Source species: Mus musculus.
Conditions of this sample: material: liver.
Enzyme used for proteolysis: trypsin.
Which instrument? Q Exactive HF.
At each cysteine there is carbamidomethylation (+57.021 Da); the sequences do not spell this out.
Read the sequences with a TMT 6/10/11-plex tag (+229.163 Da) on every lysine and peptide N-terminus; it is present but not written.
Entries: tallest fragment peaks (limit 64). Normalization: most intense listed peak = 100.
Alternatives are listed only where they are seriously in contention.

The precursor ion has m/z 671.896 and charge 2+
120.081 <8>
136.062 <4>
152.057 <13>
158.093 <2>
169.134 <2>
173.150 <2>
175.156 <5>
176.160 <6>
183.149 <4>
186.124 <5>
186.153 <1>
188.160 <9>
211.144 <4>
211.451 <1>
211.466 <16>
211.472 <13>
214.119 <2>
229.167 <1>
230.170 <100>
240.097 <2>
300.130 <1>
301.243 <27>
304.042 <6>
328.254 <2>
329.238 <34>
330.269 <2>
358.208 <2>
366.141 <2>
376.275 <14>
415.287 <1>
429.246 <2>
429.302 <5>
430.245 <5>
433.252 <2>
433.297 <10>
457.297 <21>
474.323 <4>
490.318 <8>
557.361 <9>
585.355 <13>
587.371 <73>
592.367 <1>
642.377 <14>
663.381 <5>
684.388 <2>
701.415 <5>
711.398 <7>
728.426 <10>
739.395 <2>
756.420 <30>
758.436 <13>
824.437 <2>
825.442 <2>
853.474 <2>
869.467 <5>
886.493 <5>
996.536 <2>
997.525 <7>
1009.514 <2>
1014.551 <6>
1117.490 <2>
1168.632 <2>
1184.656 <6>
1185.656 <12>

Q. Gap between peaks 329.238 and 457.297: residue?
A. The spacing comes out at 128.059. That corresponds to glutamine (Q), residue mass 128.059.

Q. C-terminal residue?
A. Lysine, written K.

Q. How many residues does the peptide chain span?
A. Residue count: 9.

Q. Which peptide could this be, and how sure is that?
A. VQQGNPGGK, near certain, 99%

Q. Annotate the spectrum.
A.
230.170	intact tag
587.371	y4
329.238	b1
756.420	b5
301.243	a1
457.297	b2
376.275	y1
642.377	b4
758.436	y6
585.355	b3
433.297	y2
728.426	a5
557.361	a3
490.318	y3
997.525	y8-NH3
1014.551	y8
886.493	y7
663.381	parent-NH3++
869.467	y7-NH3
429.302	a2
701.415	y5
684.388	y5-NH3
853.474	b6
739.395	b5-NH3
300.130	int(QGN)
415.287	y2-H2O

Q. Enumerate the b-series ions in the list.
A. b1, b2, b3, b4, b5 and b6.

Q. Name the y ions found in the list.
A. y1, y2, y3, y4, y5, y6, y7 and y8.

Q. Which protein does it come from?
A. Lipoma-preferred partner homolog (Lpp, Q8BFW7), residues 101 to 109.

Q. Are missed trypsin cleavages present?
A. No site was missed.